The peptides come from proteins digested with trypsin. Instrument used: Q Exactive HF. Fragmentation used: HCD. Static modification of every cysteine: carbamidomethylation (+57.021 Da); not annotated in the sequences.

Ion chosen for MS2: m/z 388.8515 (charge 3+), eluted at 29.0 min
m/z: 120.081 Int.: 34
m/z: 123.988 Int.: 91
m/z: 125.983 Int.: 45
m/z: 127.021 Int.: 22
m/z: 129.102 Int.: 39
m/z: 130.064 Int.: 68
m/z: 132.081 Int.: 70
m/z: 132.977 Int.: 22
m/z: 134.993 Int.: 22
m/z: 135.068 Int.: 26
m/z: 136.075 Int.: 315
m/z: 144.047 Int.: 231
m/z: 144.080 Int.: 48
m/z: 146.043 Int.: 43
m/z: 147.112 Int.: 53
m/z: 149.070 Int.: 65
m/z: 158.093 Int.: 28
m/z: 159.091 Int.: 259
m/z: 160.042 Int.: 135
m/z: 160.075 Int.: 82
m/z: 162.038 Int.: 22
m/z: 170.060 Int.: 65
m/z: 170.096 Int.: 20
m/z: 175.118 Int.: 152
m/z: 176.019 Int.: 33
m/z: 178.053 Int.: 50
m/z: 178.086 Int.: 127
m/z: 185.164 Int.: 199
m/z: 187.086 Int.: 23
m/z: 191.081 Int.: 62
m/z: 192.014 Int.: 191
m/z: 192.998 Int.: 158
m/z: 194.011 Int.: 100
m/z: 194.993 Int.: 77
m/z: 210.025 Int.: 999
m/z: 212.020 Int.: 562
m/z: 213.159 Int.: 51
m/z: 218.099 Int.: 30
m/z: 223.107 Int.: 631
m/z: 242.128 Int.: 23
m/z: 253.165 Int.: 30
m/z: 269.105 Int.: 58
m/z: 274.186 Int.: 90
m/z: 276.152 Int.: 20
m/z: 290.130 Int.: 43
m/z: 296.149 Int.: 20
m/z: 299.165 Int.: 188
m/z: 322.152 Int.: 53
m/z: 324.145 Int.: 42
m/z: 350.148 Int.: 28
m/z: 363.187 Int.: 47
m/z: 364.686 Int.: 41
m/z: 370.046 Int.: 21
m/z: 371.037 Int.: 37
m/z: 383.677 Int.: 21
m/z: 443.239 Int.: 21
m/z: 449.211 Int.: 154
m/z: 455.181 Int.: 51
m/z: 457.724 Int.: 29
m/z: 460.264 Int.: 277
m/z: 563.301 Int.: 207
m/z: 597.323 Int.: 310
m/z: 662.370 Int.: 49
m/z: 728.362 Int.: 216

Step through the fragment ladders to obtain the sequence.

The precursor has m/z 388.8515 and charge 3+, which gives a neutral mass of 1163.533 Da.

y series, read from the C-terminus, beginning at water plus a proton (19.018):
y1 175.118: +156.100 = R
y2 274.186: +99.068 = V
y3 460.264: +186.078 = W
y4 597.323: +137.059 = H
y5 728.362: +131.039 = M
Intact peptide (MH+) less the final y ion: 436.18 = a gap, left open

Result: <436.18>MHWVR, incomplete where a mass is shown.

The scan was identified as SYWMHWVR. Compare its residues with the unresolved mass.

SYW weighs 436.175, for the gap of 436.18.
The peptide's calculated mass is 1163.533 Da.

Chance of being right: 99%
Interpreted peaks: 175.118 [y1+] | 274.186 [y2+] | 460.264 [y3+] | 597.323 [y4+] | 299.165 [y4++] | 728.362 [y5+] | 364.686 [y5++] | 457.724 [y6++] | 158.093 [y1-NH3+] | 443.239 [y3-NH3+] | 449.211 [y6-NH3++] | 223.107 [a2+] | 455.181 [internal WMH] | 136.075 [imm. Y] | 159.091 [imm. W]